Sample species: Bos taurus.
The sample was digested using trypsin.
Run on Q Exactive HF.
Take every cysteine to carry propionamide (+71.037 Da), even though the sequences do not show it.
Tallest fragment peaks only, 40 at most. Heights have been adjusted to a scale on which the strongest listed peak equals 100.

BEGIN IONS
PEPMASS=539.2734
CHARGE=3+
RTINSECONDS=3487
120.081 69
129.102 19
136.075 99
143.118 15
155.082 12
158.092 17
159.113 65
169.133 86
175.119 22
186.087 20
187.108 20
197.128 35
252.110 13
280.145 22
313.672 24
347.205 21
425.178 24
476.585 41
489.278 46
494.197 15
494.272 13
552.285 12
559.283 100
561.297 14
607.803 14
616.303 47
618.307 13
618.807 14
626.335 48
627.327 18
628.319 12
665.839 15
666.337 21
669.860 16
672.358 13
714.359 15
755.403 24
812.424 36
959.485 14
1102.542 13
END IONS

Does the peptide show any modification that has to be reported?
Yes: methylation on E6.

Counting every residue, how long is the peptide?
The peptide has 15 residues.

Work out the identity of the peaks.
120.081 = imm F, 158.092 = a2, 175.119 = y1, 186.087 = b2, 280.145 = y5++, 347.205 = y3, 559.283 = y5, 666.337 = y12++, 755.403 = y7, 812.424 = y8, 959.485 = y9, 1102.542 = y10

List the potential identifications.
NAVTQE(me)FGPVPDTAR 90%